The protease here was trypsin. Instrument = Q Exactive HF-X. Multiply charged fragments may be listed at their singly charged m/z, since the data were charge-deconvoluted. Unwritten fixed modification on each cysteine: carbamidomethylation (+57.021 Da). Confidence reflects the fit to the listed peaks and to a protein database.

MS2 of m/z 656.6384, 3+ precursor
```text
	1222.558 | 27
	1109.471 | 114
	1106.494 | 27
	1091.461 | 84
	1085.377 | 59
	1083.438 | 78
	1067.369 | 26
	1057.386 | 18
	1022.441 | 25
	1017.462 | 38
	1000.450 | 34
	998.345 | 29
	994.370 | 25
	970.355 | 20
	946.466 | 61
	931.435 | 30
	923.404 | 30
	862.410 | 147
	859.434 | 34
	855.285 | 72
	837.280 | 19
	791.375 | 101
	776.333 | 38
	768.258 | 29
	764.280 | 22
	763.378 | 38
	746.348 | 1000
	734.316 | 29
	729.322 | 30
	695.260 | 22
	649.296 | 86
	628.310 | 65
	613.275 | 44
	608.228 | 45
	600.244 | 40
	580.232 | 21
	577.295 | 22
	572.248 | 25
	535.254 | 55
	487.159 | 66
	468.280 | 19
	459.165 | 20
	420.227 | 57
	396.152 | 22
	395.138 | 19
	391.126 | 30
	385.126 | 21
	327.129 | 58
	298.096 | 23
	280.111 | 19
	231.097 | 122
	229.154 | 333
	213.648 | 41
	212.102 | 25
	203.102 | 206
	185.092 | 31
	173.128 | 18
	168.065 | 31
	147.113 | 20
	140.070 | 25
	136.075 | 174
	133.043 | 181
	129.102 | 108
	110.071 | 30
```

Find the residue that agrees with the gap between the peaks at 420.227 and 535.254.
Between the peaks lies a gap of 115.027, matching aspartate (D), for which the residue mass is 115.027.

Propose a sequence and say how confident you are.
KPLECYACSLPNDCLK
Certainty: very strong, 99%
Alternative assignments: none found

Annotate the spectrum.
y1+ 147.113; y3+ 420.227; y4+ 535.254; y5+ 649.296; y6+ 746.348; y7+ 859.434; y8+ 946.466; y9+ 1106.494; b4+ 468.280; b5+ 628.310; b6+ 791.375; b7+ 862.410; b8+ 1022.441; b9+ 1109.471; b10+ 1222.558; y1-H2O+ 129.102; y6-NH3+ 729.322; b9-H2O+ 1091.461; a6+ 763.378; internal PN 212.102; internal PND 327.129; internal CYA 395.138; internal PNDC 487.159; internal PNDCL 600.244; internal PLECYA 734.316; immonium C(cam) 133.043; immonium Y 136.075

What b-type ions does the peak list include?
b4, b5, b6, b7, b8, b9 and b10.

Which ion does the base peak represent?
The annotation at m/z 746.348 is y6+, which stands for the last 6 residues (PNDCLK), charge 1+.

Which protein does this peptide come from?
Snake toxin/toxin-like domain-containing protein (XELAEV_18045668mg, A0A974C165), residues 23 to 38.

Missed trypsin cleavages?
No missed cleavages.